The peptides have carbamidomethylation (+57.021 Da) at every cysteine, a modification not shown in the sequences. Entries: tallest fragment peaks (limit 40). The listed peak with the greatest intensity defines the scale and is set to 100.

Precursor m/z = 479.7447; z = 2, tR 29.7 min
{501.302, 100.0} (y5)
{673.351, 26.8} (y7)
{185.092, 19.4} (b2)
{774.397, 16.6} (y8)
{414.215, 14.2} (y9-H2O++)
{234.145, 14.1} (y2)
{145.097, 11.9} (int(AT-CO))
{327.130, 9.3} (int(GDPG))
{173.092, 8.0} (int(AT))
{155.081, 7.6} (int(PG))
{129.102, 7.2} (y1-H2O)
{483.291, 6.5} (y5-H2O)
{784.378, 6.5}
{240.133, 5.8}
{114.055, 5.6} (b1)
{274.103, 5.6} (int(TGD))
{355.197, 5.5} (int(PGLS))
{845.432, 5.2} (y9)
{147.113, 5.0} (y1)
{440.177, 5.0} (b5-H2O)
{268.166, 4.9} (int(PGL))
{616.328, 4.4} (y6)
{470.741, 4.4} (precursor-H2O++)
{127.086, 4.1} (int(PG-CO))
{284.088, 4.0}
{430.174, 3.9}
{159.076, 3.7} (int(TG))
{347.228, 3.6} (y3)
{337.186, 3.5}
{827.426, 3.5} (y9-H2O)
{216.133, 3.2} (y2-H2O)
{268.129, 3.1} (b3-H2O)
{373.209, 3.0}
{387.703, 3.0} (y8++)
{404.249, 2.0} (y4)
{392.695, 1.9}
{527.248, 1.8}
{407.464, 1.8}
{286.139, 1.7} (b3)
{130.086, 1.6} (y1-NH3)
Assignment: [Acetyl]-AATGDPGLSK [99%]
Mods: acetylation on the N-terminus
Calculated mass: 957.4767 Da
Matched intensity: 91%
Protein: Ubiquitin-like modifier-activating enzyme ATG7 (ATG7, O95352)
Location: 3-12
Species: Homo sapiens
Observed mass: 957.475 Da

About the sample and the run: The sample originates from Homo sapiens. Peptides were fragmented with HCD.